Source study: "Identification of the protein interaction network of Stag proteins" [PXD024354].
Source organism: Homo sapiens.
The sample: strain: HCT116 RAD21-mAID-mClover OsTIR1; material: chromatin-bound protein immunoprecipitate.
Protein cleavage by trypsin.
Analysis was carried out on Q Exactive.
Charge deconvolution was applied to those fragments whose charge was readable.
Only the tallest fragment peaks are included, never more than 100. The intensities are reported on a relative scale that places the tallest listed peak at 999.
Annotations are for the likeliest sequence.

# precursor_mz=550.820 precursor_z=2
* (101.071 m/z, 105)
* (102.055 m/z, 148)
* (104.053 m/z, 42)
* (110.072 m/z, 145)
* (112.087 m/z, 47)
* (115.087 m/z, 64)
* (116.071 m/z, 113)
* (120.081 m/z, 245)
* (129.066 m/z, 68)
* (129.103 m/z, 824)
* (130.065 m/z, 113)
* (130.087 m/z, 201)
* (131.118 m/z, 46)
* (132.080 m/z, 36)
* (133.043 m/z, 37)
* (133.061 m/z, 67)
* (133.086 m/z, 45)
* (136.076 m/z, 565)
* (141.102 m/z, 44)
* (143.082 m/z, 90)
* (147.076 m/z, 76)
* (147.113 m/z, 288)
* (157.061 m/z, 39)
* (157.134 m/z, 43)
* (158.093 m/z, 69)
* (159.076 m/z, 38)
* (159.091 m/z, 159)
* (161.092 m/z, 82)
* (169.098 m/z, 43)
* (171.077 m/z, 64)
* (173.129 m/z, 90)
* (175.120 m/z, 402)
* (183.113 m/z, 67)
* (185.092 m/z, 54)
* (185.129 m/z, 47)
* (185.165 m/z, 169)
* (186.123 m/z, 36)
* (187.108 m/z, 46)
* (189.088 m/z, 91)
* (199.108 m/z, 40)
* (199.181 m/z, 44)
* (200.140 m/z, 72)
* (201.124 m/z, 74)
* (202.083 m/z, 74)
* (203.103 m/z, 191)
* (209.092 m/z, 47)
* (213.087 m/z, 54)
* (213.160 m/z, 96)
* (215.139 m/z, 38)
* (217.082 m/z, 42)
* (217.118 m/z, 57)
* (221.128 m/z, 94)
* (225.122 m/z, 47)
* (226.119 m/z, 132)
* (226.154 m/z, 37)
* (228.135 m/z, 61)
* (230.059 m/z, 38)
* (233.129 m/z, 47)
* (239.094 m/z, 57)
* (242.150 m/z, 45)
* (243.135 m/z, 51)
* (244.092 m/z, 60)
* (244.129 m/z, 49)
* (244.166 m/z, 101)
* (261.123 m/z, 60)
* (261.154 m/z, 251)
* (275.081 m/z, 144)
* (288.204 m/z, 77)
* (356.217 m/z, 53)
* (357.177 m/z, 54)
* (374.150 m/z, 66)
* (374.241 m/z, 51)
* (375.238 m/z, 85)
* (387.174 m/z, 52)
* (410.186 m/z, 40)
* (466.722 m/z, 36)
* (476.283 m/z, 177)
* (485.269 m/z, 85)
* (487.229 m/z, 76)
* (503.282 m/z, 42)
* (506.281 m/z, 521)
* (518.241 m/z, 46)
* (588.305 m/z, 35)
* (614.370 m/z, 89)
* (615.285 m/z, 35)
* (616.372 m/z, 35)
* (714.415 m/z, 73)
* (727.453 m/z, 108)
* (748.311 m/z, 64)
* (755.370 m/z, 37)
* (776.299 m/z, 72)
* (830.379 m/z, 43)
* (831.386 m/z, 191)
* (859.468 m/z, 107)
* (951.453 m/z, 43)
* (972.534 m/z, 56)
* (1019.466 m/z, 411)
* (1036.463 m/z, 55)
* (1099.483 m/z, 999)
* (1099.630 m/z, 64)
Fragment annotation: y1 +K 147.113, y3 +NL 374.241, y4 +E 503.282, y5 +I 616.372, y7 +NE 859.468, y8 +I 972.534, b4 485.269, b4++ 243.135, y1-H2O 129.103, y1-NH3 130.087, imm. E 102.055
Match: KINEIENLK (confidence 0.85)
Modified residues: none; Molecular formula: C48H85N13O16; Bond coverage: 6 of 8; Protein's organism: Homo sapiens; Measured neutral mass: 1099.625 Da; Order not shown by the fragments: N3-E4, N7-L8